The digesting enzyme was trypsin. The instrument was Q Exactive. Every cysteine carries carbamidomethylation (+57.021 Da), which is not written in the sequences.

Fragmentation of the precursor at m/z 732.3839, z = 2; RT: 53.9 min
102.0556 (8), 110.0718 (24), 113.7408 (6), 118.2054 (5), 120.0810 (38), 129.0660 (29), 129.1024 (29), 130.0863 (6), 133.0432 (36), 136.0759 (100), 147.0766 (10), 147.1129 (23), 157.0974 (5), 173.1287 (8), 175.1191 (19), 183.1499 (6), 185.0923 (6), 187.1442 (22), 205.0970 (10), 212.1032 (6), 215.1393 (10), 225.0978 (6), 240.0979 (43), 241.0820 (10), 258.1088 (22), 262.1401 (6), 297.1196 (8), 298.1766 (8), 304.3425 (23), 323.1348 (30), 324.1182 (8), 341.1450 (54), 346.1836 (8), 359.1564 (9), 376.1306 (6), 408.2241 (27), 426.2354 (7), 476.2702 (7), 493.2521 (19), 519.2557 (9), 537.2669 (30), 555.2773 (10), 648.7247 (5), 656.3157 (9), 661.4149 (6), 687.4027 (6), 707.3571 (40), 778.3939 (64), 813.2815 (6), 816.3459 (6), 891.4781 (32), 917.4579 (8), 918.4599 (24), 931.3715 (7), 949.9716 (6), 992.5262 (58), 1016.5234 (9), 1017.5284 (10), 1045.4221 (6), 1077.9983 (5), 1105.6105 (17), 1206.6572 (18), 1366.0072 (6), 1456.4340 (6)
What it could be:
* EQTITIAGSSTLDK | secure, 99%
Modified residues: none
Monoisotopic mass: 1462.7515 Da
Mass error: +1.2 ppm
Backbone bonds with an ion: 9 of 13
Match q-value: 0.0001
Measured neutral mass: 1462.753 Da
Order not fixed by the main ion series: E1-Q2, G8-S10, T11-L12
Marked peaks: a1 (102.0556), y1-18 (129.1024), y1-17 (130.0863), y1 (147.1129), b2-18 (240.0979), b2-17 (241.0820), b2 (258.1088), y2 (262.1401), b3-18 (341.1450), b3 (359.1564), y4 (476.2702), b5-18 (555.2773), y7 (707.3571), y8 (778.3939), y9 (891.4781), y10 (992.5262), y11 (1105.6105), y12 (1206.6572)